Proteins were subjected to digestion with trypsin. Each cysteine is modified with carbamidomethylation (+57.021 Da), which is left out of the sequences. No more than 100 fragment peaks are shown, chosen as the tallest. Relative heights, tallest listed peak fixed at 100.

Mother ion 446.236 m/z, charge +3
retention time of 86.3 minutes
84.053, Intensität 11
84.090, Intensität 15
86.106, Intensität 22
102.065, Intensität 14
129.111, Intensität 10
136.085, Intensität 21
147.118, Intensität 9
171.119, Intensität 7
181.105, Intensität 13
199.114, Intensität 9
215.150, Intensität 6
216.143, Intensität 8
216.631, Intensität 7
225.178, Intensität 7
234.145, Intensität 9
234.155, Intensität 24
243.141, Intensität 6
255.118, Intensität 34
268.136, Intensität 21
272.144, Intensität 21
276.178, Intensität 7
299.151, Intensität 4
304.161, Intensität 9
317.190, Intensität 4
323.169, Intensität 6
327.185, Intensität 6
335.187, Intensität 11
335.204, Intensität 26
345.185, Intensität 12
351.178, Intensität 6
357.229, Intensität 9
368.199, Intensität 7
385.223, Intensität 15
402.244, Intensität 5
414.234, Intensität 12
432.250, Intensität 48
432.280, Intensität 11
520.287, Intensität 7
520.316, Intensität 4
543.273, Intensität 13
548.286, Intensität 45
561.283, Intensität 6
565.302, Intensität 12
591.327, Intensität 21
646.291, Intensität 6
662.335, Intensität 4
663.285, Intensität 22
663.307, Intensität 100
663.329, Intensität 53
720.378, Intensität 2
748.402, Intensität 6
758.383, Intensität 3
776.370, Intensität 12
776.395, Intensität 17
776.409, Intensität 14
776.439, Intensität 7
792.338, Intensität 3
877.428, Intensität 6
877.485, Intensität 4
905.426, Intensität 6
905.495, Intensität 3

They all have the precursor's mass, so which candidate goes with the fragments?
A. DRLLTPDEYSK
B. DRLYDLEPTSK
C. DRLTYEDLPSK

Answer B: DRLYDLEPTSK. The b and y ions that match come to 2 for A, 9 for B and 2 for C.

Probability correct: 0.99
Identified fragments: y2+ = 234.145, y3+ = 335.187, y4+ = 432.250, y5+ = 561.283, b3+ = 385.223, b4+ = 548.286, b5+ = 663.307, b6+ = 776.395, b7+ = 905.426, y4-H2O+ = 414.234, y5-H2O+ = 543.273, y5-H2O++ = 272.144, b3-NH3+ = 368.199, b5-NH3+ = 646.291, b6-H2O+ = 758.383, a3+ = 357.229, a4+ = 520.287, a6+ = 748.402